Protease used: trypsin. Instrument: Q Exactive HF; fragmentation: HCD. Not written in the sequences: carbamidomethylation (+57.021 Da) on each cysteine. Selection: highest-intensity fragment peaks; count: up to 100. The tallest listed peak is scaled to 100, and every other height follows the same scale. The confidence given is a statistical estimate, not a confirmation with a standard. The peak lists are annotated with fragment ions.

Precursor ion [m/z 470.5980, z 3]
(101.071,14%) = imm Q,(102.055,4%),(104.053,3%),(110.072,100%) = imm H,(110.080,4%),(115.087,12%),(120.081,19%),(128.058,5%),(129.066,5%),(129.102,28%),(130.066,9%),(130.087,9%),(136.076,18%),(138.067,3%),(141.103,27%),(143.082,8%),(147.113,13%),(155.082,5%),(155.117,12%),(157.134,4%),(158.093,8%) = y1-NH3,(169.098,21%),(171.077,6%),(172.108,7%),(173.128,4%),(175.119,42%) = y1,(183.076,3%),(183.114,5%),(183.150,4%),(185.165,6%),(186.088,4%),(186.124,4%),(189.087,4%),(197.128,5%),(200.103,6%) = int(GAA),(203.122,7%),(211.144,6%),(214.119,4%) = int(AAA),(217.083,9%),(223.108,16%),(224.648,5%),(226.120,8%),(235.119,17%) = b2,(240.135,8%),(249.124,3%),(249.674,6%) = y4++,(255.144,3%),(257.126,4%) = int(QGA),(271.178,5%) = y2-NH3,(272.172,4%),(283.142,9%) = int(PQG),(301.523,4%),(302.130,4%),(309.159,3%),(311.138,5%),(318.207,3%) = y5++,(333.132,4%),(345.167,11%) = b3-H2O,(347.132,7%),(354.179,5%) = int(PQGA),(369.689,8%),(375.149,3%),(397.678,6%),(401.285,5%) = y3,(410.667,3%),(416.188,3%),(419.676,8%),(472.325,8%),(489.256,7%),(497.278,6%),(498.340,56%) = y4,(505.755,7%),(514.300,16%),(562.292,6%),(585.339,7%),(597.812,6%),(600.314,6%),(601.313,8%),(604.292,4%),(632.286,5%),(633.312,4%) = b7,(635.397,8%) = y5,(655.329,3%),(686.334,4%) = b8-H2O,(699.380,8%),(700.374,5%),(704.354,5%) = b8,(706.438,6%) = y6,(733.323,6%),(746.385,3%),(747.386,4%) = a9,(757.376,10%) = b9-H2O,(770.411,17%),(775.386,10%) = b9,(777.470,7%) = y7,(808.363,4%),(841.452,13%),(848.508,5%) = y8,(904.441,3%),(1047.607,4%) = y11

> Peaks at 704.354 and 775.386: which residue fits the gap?
For a gap of 71.032, the match is alanine (A), with residue mass 71.037.

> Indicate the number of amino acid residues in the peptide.
The peptide has 14 residues.

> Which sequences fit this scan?
HPQGAAAAAHPLLR
Posterior probability: 0.99
Lower-ranked matches: none

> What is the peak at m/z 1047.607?
The ion observed at m/z 1047.607 is y11. It represents the last 11 residues (GAAAAAHPLLR), charge 1+.

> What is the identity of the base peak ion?
The ion imm H gives the peak at m/z 110.072; it corresponds to the immonium ion of histidine.

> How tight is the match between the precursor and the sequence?
Theoretical m/z 470.5969; mass error +2.4 ppm.